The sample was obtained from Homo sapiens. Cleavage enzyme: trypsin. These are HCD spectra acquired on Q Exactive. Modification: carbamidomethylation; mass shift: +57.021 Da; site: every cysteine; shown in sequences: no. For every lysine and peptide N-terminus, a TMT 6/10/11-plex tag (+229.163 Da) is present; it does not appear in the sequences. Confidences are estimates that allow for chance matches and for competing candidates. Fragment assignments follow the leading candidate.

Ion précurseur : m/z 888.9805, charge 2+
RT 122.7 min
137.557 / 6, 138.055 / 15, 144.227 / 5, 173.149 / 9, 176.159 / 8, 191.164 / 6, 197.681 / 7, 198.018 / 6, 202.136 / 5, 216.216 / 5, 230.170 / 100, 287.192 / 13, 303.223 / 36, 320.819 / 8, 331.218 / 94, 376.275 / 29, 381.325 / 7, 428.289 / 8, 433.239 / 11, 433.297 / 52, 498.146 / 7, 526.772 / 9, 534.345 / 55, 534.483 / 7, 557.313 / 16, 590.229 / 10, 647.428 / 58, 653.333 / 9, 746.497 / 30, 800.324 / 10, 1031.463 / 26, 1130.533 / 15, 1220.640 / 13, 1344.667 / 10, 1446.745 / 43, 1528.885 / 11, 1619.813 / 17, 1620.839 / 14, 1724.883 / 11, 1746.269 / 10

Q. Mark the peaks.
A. tag ion at 230.170; b1 at 331.218; y4 at 647.428; y3 at 534.345; y2 at 433.297; y11 at 1446.745; a1 at 303.223; y5 at 746.497; y1 at 376.275; b7 at 1031.463; b3 at 557.313; b8 at 1130.533; y9 at 1220.640; b10 at 1344.667

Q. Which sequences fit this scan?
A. TPEGCEQVLTGK
Confidence in the match: high

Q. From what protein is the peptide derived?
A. C4b-binding protein alpha chain (C4BPA, P04003), residues 542 to 553.

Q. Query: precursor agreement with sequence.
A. Compared with the calculated m/z (888.9819), the error amounts to -1.6 ppm.

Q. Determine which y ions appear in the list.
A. y1, y2, y3, y4, y5, y9 and y11.